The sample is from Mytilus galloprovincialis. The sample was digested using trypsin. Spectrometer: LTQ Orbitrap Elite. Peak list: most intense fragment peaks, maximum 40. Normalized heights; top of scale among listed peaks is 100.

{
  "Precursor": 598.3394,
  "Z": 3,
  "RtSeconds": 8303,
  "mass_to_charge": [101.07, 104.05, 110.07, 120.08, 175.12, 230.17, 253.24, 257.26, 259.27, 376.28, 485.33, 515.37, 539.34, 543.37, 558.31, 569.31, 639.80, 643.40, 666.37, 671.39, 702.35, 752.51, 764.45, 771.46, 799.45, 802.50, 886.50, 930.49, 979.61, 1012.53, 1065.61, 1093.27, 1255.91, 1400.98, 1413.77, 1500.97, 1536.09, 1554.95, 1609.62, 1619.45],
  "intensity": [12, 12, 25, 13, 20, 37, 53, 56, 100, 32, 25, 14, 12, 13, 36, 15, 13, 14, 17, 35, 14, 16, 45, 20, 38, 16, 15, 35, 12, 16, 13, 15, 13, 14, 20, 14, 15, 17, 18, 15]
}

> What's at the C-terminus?
Lysine (K).

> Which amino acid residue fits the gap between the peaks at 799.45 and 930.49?
Spacing 131.04 -> methionine (M), residue mass 131.04.

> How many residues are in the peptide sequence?
Its length is 11 residues.

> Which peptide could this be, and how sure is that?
{"[TMT6plex]-DVNLQMVPQYK[TMT6plex]": 0.99}

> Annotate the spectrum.
376.28 is y1, 539.34 is y2, 764.45 is y4, 558.31 is b3, 671.39 is b4, 799.45 is b5, 930.49 is b6, 1012.53 is b7-17, 643.40 is a4, 771.46 is a5, 101.07 is imm Q, 104.05 is imm M, 230.17 is tag ion

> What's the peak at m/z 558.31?
The peak at m/z 558.31 belongs to b3, i.e. the first 3 residues (DVN), charge 1+.